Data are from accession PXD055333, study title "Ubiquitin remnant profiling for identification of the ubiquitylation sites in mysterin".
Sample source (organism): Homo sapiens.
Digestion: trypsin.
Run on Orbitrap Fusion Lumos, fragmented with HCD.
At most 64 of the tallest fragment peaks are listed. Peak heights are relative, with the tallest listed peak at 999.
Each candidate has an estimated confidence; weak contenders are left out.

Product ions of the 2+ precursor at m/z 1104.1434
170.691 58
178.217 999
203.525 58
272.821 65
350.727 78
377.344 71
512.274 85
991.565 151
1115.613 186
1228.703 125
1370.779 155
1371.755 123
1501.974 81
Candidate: ILPTLEAVAALGNK(gg)VVESLR 0.60
Fragment ions:
512.274: internal PTLEA
1115.613: y_9
1228.703: y_10
1370.779: y_12